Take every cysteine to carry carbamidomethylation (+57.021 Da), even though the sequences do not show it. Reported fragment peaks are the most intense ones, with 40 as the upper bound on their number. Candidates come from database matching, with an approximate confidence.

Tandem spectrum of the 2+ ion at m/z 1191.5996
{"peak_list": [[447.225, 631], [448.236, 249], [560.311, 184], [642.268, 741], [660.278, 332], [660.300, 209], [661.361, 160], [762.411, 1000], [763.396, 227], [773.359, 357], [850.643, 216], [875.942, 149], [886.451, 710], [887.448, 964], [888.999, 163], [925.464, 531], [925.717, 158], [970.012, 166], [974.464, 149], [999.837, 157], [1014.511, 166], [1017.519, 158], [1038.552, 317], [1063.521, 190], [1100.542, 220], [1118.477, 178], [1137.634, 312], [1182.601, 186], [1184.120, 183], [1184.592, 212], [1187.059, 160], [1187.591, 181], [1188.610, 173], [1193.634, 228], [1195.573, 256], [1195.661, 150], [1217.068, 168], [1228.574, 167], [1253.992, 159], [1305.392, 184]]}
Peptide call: LSEDSGALIQCAVLYTTISGQR - confident, 99%
Mods: only the fixed ones; Elemental formula: C101H168N28O36S; Monoisotopic mass: 2381.1897 Da; Precursor error: -2.1 ppm; Share of listed intensity explained: 51%; Protein's organism: Homo sapiens; Precursor neutral mass: 2381.185 Da
Ions assigned: 447.225 (y4), 560.311 (y5), 642.268 (b7-18), 660.278 (b7), 661.361 (y6), 762.411 (y7), 773.359 (b8), 886.451 (b9), 925.464 (y8), 1014.511 (b10), 1038.552 (y9), 1137.634 (y10), 1182.601 (precursor-18^2+), 1228.574 (b12-17)

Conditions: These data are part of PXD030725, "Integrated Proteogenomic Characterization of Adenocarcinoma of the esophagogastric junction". Derived from Homo sapiens. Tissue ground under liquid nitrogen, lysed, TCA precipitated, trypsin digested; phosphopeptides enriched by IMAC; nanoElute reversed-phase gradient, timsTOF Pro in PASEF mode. Sample conditions: material: esophagogastric junction tissue. Enzymatic digestion was performed using trypsin.